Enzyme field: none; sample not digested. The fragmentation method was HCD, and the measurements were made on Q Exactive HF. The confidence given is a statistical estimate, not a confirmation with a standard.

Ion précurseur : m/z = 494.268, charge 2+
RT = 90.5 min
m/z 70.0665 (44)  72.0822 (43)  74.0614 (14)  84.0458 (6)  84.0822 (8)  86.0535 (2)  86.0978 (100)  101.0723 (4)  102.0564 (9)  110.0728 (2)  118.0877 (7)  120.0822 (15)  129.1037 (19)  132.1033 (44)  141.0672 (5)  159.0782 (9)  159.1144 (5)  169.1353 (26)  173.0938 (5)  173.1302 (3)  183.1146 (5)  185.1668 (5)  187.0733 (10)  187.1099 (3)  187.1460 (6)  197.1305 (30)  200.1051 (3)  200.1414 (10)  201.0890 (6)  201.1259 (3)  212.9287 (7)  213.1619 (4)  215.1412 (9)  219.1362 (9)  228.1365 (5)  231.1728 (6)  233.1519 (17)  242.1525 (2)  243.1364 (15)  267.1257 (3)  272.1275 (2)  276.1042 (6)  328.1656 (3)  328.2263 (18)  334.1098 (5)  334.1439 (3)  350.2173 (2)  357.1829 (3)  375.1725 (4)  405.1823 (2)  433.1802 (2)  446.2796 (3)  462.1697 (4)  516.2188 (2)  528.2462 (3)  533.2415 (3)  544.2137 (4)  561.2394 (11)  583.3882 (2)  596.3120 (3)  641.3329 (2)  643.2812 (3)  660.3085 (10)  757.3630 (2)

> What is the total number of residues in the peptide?
9 residues.

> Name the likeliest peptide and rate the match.
  GEM(ox)QVVPVL 99%

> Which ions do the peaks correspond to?
132.1033 -> y1, 231.1728 -> y2, 328.2263 -> y3, 187.0733 -> b2, 334.1098 -> b3, 462.1697 -> b4, 561.2394 -> b5, 660.3085 -> b6, 757.3630 -> b7, 213.1619 -> y2-H2O, 544.2137 -> b5-NH3, 596.3120 -> b6-CH4SO, 643.2812 -> b6-NH3, 159.0782 -> a2, 533.2415 -> a5, 169.1353 -> int(VP-CO), 197.1305 -> int(VP), 200.1414 -> int(QV-CO), 228.1365 -> int(QV), 276.1042 -> int(M(ox)Q), 375.1725 -> int(M(ox)QV), 70.0665 -> immonium P, 72.0822 -> immonium V, 84.0458 -> immonium E-H2O, 86.0978 -> immonium L/I, 101.0723 -> immonium Q, 102.0564 -> immonium E